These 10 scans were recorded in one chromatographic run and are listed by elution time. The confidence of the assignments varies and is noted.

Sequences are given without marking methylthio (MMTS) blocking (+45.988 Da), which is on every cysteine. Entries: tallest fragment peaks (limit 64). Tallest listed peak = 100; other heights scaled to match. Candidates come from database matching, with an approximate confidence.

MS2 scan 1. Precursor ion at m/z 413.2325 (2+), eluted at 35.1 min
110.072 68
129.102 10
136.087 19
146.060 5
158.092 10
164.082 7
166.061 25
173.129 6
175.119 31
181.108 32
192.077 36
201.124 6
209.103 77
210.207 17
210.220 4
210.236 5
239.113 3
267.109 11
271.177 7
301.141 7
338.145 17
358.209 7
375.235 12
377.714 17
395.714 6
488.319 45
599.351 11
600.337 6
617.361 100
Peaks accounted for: immonium H = 110.07, y1-NH3 = 158.09, int. LS-CO = 173.13, y1 = 175.12, a2 = 181.11, int. LS = 201.12, b2 = 209.10, int. HE-CO = 239.11, int. HE = 267.11, y2-NH3 = 271.18, b3 = 338.15, y3-NH3 = 358.21, y3 = 375.24, y6²⁺ = 377.71, y4 = 488.32, y5-H2O = 599.35, y5-NH3 = 600.34, y5 = 617.36
Ranking: {"AHELSLR": "99%"}
Monoisotopic mass: 824.4505 Da | Precursor mass error: -0.0 ppm | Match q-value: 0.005

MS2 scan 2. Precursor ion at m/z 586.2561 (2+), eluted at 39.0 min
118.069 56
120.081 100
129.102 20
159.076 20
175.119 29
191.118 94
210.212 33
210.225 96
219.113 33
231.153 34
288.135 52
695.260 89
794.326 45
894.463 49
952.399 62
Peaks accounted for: immonium F = 120.08, int. SA = 159.08, y1 = 175.12, a2 = 191.12, b2 = 219.11, b3-H2O = 288.14, y6 = 695.26, y7 = 794.33, y9 = 952.40
Ranking: {"AFSAVGEGCQR at M+1": "90%"}
Monoisotopic mass: 1169.4958 Da | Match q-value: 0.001

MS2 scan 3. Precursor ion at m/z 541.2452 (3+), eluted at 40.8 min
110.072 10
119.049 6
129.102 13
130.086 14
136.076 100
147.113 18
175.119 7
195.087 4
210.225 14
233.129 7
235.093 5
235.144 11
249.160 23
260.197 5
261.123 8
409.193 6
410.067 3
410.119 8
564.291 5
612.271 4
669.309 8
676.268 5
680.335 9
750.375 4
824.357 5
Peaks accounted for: y1-H2O = 129.10, y1-NH3 = 130.09, immonium Y = 136.08, y1 = 147.11, int. PY-CO = 233.13, a2 = 249.16, y2 = 260.20, int. PY = 261.12, y3 = 409.19, int. PYC = 410.12, y5 = 669.31, b6 = 824.36
Ranking: {"YIM[Oxidation]RDEQPYCIK at M+1": "90%"}
Monoisotopic mass: 1619.7146 Da | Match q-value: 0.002

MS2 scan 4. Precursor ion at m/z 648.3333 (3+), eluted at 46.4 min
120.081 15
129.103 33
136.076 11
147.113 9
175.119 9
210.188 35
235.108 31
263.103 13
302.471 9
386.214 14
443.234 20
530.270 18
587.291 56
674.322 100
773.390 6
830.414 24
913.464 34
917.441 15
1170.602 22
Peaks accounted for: y1 = 175.12, y4 = 386.21, y5 = 443.23, y6 = 530.27, y7 = 587.29, y8 = 674.32, y9 = 773.39, y10 = 830.41, b9 = 913.46, y11 = 917.44, b12 = 1170.60
Ranking: {"KLAAEN[Deamidated]GLDLSGVSGSGPGGR": "90%"}
Monoisotopic mass: 1941.9756 Da | Precursor mass error: +1.3 ppm

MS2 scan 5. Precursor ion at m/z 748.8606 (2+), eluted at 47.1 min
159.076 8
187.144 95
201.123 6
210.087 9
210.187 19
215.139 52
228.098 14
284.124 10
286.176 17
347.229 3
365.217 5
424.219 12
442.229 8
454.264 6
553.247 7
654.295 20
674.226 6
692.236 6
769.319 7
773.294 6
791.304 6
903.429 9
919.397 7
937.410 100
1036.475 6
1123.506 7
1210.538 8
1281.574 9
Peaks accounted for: int. AS = 159.08, a2 = 187.14, int. TV = 201.12, b2 = 215.14, int. PAD = 284.12, b3 = 286.18, y3 = 347.23, b5-H2O = 442.23, y5 = 553.25, y6 = 654.30, y7 = 769.32, y9-H2O = 919.40, y9 = 937.41, y10 = 1036.48, y11 = 1123.51, y12 = 1210.54, y13 = 1281.57
Ranking: {"TLASSVPADTGCTVK at M+1": "99%"}
Monoisotopic mass: 1494.7058 Da | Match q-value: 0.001

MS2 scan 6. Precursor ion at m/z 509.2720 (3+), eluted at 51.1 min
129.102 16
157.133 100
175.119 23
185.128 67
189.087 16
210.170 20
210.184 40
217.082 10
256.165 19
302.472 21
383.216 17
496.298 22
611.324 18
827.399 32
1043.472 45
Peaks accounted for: a2 = 157.13, y1 = 175.12, b2 = 185.13, int. SE-CO = 189.09, int. SE = 217.08, int. AIA = 256.17, y3 = 383.22, y4 = 496.30, y5 = 611.32, y7 = 827.40, y9 = 1043.47
Ranking: {"LAIALSESEDLAHR at M+1": "99%"}
Monoisotopic mass: 1523.7944 Da | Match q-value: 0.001

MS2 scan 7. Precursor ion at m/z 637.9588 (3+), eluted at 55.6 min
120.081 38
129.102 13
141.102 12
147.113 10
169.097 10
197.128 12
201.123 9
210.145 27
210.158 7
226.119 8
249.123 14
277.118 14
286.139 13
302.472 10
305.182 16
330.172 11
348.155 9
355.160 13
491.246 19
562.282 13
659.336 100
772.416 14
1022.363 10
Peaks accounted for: immonium F = 120.08, y1-H2O = 129.10, int. PA-CO = 141.10, y1 = 147.11, int. PA = 169.10, int. PAG = 226.12, a2 = 249.12, b2 = 277.12, y3 = 305.18, y7²⁺ = 330.17, b3 = 348.16, int. PAGE = 355.16, y5 = 491.25, y6 = 562.28, y7 = 659.34, y8 = 772.42, b10-H2O = 1022.36
Ranking: {"FEACVGQDGSVIPAGETGK at M+1": "90%"}
Monoisotopic mass: 1909.8550 Da | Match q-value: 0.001

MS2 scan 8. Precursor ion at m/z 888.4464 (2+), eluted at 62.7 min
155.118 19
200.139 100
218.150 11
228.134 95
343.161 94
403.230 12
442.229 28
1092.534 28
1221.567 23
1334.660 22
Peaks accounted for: a2 = 200.14, b2 = 228.13, b3 = 343.16, b4 = 442.23
Ranking: {"NIDVMKEAEEAAVEVK at M+1": "60%"}

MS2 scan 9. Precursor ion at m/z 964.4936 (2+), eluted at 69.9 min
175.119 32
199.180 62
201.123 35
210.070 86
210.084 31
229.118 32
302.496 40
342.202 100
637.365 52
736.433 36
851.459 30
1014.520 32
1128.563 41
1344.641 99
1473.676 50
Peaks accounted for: y1 = 175.12, a2 = 199.18, int. ID-CO = 201.12, int. ID = 229.12, b3 = 342.20, y5 = 637.37, y6 = 736.43, y7 = 851.46, y8 = 1014.52, y9 = 1128.56, y11 = 1344.64, y12 = 1473.68
Ranking: {"LIDLESENYDVSYIVR": "90%"}
Monoisotopic mass: 1926.9575 Da | Precursor mass error: +7.9 ppm | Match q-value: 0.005

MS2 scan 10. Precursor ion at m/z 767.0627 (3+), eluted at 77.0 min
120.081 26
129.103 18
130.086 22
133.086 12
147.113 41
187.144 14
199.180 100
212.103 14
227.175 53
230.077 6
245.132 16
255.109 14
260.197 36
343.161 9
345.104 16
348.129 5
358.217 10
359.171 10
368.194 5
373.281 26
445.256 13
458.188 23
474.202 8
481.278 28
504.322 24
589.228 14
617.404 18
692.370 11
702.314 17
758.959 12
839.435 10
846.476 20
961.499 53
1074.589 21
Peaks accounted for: immonium F = 120.08, y1-H2O = 129.10, y1-NH3 = 130.09, y1 = 147.11, y3²⁺ = 187.14, a2 = 199.18, int. PN = 212.10, b2 = 227.18, int. DN = 230.08, int. IM = 245.13, int. TH[Oxidation] = 255.11, y2 = 260.20, int. LDN = 343.16, int. DND = 345.10, int. IML = 358.22, int. PNF = 359.17, int. ITH[Oxidation] = 368.19, y3 = 373.28, int. LDND = 458.19, int. NDIM = 474.20, b4 = 481.28, y4 = 504.32, y5 = 617.40, b6 = 692.37, b7 = 839.44, y7 = 846.48, y8 = 961.50, y9 = 1074.59
Ranking: {"IITH[Oxidation]PNFNGNTLDNDIMLIK": "50%", "IITHP[Oxidation]NFNGNTLDNDIMLIK": "20%"}
These differ only in where the modification sits.

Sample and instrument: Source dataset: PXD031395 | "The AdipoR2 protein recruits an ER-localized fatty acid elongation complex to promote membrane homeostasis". Species listed for the study: Caenorhabditis elegans and Homo sapiens. Sample details: material: whole worms; genotype: HA::PAQR-2 (endogenous tag); extract: anti-HA immunoprecipitate; method: Q Exactive HF, HCD. Protease for the digest: trypsin. Fragmentation was carried out by HCD.